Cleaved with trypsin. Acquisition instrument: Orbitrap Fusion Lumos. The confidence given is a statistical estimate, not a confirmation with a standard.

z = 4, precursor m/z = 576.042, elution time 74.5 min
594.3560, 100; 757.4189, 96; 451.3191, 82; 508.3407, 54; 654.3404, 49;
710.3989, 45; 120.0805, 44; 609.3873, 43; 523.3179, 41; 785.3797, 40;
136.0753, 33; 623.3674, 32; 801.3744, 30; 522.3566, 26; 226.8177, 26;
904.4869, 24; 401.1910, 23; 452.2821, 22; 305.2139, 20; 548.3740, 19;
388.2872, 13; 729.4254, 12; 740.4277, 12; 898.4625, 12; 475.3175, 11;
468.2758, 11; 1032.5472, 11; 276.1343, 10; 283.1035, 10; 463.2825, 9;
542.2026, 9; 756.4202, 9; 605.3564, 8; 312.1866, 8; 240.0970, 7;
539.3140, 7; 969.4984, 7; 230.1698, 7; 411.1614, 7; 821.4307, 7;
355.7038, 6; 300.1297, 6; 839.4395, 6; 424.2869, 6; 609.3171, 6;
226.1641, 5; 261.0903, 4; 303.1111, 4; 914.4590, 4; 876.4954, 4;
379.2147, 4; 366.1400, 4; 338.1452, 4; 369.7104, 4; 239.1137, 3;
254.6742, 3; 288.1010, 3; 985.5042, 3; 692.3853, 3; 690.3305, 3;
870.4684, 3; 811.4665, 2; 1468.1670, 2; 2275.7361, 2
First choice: (tmtpro)-FAAYFQQGNMESN(deam)GK(tmtpro)
How sure: almost certain, 99%
Mods: a TMTpro tag on the N-terminus, deamidation on N13 and a TMTpro tag on K15
Molecular formula: C90[13C]14H155N21[15N]4O31S
Calculated monoisotopic mass: 2300.1393 Da
Explained intensity: 62%
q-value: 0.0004
Marked peaks:
451.3191 → y1
226.1641 → y1++
508.3407 → y2
254.6742 → y2++
623.3674 → y3
312.1866 → y3++
710.3989 → y4
355.7038 → y4++
839.4395 → y5
452.2821 → b1
523.3179 → b2
594.3560 → b3
757.4189 → b4
904.4869 → b5
1032.5472 → b6
605.3564 → y3-H2O
692.3853 → y4-H2O
821.4307 → y5-H2O
690.3305 → y10-H2O++
424.2869 → a1
729.4254 → a4
876.4954 → a5
261.0903 → int. ME
276.1343 → int. FQ
300.1297 → int. QGN
303.1111 → int. GNM
120.0805 → imm. F
136.0753 → imm. Y
305.2139 → intact tag